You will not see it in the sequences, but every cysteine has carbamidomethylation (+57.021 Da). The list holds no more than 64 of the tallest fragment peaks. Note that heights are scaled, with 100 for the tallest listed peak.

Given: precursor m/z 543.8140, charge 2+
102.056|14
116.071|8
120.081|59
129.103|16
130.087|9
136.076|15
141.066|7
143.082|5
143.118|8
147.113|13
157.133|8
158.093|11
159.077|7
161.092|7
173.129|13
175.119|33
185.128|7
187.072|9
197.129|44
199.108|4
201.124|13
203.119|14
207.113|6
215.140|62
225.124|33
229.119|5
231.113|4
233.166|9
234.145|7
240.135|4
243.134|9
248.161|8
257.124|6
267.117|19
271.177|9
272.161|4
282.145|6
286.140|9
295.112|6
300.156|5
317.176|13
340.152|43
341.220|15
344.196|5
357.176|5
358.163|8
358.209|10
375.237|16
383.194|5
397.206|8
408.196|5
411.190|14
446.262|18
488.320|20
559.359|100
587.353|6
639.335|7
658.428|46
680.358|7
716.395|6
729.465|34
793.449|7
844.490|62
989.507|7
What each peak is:
175.119  y1 +R
375.237  y3 +SI
488.320  y4 +L
559.359  y5 +A
658.428  y6 +V
729.465  y7 +A
844.490  y8 +D
243.134  b2 +EL
358.163  b3 +D
158.093  y1-NH3
271.177  y2-NH3
358.209  y3-NH3
225.124  b2-H2O
340.152  b3-H2O
411.190  b4-H2O
102.056  a1
215.140  a2
157.133  int. AL-CO
159.077  int. DA-CO
173.129  int. LS-CO
185.128  int. AL
187.072  int. DA
201.124  int. LS
229.119  int. LD
272.161  int. ALS
286.140  int. DAV
300.156  int. LDA
357.176  int. DAVA
Candidate peptides:
* ELDAVALSIR [confident, 99%]
Modifications: none
Chemical formula: C47H83N13O16
Share of listed intensity explained: 61%
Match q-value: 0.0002
Precursor neutral mass: 1085.613 Da
Residues whose order the peaks leave open: E1-L2, S8-I9

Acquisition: Peptides were generated by digestion with trypsin. The mass spectrometer used for acquisition was Q Exactive.